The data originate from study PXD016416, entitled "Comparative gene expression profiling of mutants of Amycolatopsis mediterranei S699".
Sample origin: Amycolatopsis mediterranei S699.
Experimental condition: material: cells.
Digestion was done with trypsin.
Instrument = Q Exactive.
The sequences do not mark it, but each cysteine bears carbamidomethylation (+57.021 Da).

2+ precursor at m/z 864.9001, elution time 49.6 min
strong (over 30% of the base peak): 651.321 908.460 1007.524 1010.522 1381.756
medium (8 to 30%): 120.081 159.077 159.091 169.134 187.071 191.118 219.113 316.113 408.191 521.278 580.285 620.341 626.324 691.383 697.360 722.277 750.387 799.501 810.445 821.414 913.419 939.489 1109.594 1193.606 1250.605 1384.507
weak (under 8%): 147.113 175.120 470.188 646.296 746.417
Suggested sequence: GEEYGWVSAVAGSGGFR, 0.99
Modifications: none | Elemental formula: C77H109N21O25 | Calculated mass: 1727.7903 Da | Intensity explained: 55% | Bond coverage: 10 of 16 | From protein: Glycosyl transferase (RAM_38015, A0A9R0P4E5) | Residues: 8-24 | Species: Amycolatopsis mediterranei | Precursor neutral mass: 1727.786 Da
Marked peaks:
120.081  imm(F)
159.077  a2
159.091  imm(W)
175.120  y1
187.071  b2
316.113  b3
580.285  y6
651.321  y7
722.277  b6
750.387  y8
821.414  y9
908.460  y10
1007.524  y11
1193.606  y12